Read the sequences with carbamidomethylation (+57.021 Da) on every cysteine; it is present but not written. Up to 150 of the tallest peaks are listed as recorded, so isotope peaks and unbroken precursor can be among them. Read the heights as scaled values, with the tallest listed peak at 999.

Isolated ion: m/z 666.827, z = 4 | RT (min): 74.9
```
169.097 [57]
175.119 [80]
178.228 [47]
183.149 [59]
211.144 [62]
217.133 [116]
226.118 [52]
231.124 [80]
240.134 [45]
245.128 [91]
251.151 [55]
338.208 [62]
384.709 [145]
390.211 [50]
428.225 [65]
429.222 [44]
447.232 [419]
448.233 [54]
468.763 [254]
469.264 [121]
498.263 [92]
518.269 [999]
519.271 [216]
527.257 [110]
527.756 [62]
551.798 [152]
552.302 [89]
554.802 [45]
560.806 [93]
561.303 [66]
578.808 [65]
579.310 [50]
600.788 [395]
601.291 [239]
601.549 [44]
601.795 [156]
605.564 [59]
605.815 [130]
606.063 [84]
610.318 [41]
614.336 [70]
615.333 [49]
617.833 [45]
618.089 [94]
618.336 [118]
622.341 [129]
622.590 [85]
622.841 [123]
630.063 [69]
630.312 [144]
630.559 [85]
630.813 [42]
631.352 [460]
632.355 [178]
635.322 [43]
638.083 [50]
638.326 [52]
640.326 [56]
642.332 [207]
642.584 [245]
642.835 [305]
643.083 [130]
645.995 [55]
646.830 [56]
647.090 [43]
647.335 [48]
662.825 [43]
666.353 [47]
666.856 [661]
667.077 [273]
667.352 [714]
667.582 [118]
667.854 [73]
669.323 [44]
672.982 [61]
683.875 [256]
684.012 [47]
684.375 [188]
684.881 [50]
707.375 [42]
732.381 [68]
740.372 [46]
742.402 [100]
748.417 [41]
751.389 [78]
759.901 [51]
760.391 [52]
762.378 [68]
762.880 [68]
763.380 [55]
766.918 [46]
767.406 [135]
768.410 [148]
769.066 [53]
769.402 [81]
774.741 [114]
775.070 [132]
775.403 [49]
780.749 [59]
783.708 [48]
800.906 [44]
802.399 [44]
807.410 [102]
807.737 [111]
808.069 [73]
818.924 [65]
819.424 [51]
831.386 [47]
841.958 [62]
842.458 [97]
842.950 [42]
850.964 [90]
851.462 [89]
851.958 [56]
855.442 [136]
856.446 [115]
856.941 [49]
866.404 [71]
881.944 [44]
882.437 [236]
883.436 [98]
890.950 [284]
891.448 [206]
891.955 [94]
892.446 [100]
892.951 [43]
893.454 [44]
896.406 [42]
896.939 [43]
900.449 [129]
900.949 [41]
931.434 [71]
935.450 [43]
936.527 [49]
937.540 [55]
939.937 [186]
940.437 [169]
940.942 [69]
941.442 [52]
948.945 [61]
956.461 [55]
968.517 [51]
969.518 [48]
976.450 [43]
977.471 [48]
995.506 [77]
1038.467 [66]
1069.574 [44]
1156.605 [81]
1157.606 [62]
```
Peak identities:
- 175.119: y1
- 390.211: y4
- 447.232: y5
- 518.269: y6
- 631.352: y7
- 768.410: y8
- 384.709: y8^2
- 855.442: y9
- 428.225: y9^2
- 1069.574: y11
- 1156.605: y12
- 578.808: y12^2
- 683.875: y14^2
- 783.708: y22^3
- 630.063: y24^4
- 245.128: b2
- 614.336: b6
- 948.945: b17^2
- 429.222: y5-18
- 751.389: y8-17
- 766.918: y16-98^2
- 468.763: b9-98^2
- 600.788: b11-98^2
- 939.937: b17-18^2
- 217.133: a2
- 642.332: prec-98^4
- 169.097: int. PA
- 183.149: int. PI-28
- 211.144: int. PI
- 240.134: int. PAA
- 251.151: int. HL
- 448.233: y5 iso1
- 469.264: b9-98^2 iso1
- 519.271: y6 iso1
- 579.310: y12^2 iso1
- 601.291: b11-98^2 iso1
- 601.795: b11-98^2 iso2
- 630.312: y24^4 iso1
- 630.559: y24^4 iso2
- 630.813: y24^4 iso3
- 632.355: y7 iso1
- 642.584: prec-98^4 iso1
- 642.835: prec-98^4 iso2
- 643.083: prec-98^4 iso3
- 684.375: y14^2 iso1
- 684.881: y14^2 iso2
- 856.446: y9 iso1
- 940.437: b17-18^2 iso1
- 940.942: b17-18^2 iso2
- 941.442: b17-18^2 iso3
- 1157.606: y12 iso1
ID: FPAAARPRS[+79.9663]PS[+79.9663]PISTLSHLAGSAGR
How sure: very strong
Modified residues: phosphorylation on S9 and phosphorylation on S11
Monoisotopic mass: 2663.2734 Da
Cleavages seen: 14 of 24
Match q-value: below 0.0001
Protein match: Metabotropic glutamate receptor 5 (Grm5, Q3UVX5)
Protein positions: 1006-1030

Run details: Sample source (organism): Mus musculus. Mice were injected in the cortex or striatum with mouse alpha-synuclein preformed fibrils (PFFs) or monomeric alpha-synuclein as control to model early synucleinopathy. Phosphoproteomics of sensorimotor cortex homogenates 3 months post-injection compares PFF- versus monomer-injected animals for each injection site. The sample: strain: C57; material: sensorimotor cortex homogenate; treatment: monomeric alpha-synuclein (control); time: 3 months post-injection; extract: phosphopeptide enrichment (PolyMAC). Proteins were proteolysed with trypsin. The measurements used Orbitrap Fusion Lumos as the mass spectrometer and HCD for fragmentation.